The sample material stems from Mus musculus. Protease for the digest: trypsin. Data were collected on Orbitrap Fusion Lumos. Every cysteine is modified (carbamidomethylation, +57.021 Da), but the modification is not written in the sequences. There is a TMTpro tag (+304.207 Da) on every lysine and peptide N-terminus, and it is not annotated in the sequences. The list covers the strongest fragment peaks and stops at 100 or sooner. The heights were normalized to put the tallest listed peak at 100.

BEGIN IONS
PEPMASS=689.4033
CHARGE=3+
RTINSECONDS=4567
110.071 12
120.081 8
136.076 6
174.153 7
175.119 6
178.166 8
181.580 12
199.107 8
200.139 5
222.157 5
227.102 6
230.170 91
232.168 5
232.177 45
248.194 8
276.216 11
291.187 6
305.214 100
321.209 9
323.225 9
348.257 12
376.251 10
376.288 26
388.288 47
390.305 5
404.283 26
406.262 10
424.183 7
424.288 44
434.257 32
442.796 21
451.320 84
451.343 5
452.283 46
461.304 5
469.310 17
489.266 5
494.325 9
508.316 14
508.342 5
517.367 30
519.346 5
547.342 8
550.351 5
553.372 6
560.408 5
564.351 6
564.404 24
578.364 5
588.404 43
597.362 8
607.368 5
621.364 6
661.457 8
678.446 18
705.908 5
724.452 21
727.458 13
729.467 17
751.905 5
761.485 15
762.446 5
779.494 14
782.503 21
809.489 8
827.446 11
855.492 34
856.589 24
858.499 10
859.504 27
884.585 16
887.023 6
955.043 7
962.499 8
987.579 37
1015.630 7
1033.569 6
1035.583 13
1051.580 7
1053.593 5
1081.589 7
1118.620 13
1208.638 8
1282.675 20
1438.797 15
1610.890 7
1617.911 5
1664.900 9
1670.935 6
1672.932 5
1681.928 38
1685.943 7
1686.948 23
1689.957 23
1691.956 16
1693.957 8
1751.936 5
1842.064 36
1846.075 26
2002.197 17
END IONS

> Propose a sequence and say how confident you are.
FKMPEM[Oxidation]NIK
Conf.: 99%
Other possibilities: none found

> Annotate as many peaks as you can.
tag ion at 305.214; y1 at 451.320; b1 at 452.283; a1 at 424.288; y6-CH4SO at 987.579; a2 at 856.589; y2 at 564.404; b2(2+) at 442.796; y3 at 678.446; b2 at 884.585; b7-CH4SO at 1438.797; y4-CH4SO at 761.485; b3(2+) at 508.316; y7-CH4SO at 1118.620; imm(F) at 120.081; b3 at 1015.630; y6 at 1051.580; b5(2+) at 621.364; y6-H2O at 1033.569; b7(2+) at 751.905